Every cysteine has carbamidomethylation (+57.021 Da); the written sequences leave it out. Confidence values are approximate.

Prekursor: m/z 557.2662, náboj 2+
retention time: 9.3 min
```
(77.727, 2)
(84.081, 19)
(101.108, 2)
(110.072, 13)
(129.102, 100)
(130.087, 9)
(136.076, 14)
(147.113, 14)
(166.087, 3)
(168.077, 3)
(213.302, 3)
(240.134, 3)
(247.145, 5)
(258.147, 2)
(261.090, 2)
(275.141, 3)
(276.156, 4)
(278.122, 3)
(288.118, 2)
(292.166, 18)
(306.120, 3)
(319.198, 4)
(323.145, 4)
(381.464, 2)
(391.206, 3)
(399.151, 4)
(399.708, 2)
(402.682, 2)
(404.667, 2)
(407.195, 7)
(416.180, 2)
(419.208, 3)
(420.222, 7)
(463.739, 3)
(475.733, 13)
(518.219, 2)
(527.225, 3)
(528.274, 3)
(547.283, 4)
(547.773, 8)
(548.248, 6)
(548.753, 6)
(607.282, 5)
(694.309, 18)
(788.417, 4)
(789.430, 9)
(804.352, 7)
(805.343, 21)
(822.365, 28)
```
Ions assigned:
ion	m/z
y1-H2O	129.10
y7	822.37
y7-NH3	805.34
imm. K-NH3	84.08
y6	694.31
b2	292.17
imm. Y	136.08
y1	147.11
y8++	475.73
y1-NH3	130.09
y7-H2O	804.35
b3	420.22
y3	407.20
precursor-NH3++	548.75
y5	607.28
y2	276.16
b2-NH3	275.14
internal QSAE	416.18
internal EM	261.09
y2-H2O	258.15
y7-H2O++	402.68
y4-H2O	518.22
internal SAE	288.12
imm. K	101.11
Possible identities:
- YKQSAEMEK - very high
Mods: none
Chemical formula: C47H76N12O17S
Monoisotopic mass: 1112.5172 Da
Observed mass: 1112.518 Da

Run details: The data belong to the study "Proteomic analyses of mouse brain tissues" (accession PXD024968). Origin (species): Mus musculus. Proteolysis was carried out with trypsin. Precursors were fragmented using HCD; instrument: Q Exactive HF.